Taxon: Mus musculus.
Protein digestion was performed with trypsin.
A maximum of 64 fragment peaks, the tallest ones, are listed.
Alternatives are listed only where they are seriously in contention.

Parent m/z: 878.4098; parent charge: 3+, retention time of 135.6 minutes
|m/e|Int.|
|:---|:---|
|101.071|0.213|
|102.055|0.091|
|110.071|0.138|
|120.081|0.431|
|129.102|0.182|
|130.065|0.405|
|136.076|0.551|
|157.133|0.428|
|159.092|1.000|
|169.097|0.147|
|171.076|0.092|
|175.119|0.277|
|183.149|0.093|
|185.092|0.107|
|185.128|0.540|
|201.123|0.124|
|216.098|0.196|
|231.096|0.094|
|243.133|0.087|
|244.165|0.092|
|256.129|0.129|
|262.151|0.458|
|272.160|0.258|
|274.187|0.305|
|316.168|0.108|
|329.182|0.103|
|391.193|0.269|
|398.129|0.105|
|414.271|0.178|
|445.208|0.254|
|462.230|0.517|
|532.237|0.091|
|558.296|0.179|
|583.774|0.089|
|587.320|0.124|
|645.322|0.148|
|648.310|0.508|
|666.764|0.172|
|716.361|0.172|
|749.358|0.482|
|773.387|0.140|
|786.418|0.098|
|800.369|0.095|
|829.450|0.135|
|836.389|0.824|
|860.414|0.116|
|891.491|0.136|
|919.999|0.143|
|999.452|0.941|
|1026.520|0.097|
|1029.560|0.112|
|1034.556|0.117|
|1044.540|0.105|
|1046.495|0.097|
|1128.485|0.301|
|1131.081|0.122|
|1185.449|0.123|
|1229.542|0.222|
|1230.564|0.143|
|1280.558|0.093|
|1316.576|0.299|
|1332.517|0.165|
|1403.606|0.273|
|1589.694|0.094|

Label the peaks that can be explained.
{"y1 +R": 175.119, "y2 +S": 262.151, "y3 +E": 391.193, "y4 +A": 462.230, "y5 +W": 648.310, "y6 +T": 749.358, "y7 +S": 836.389, "y8 +Y": 999.452, "y9 +E": 1128.485, "y10 +T": 1229.542, "y11 +S": 1316.576, "y12 +S": 1403.606, "y13 +W": 1589.694, "b2 +AL": 185.128, "b3 +S": 272.160, "b6 +PAF": 587.320, "b7 +E": 716.361, "b8 +L": 829.450, "b10 +SQ": 1044.540, "y4-NH3": 445.208, "b10-H2O": 1026.520, "a2": 157.133, "a3": 244.165, "int(PA)": 169.097, "int(SP)": 185.092, "int(LS)": 201.123, "int(SQ)": 216.098, "int(TE)": 231.096, "int(EL)": 243.133, "int(SPA)": 256.129, "int(PAF)": 316.168, "int(LSQ)": 329.182, "int(PAFEL)": 558.296, "int(PAFELS)": 645.322, "imm(Q)": 101.071, "imm(E)": 102.055, "imm(F)": 120.081, "imm(Y)": 136.076, "imm(W)": 159.092}

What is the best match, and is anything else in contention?
ALSPAFELSQWSSTEYSTWAESR
Match confidence: very strong
Runners-up: none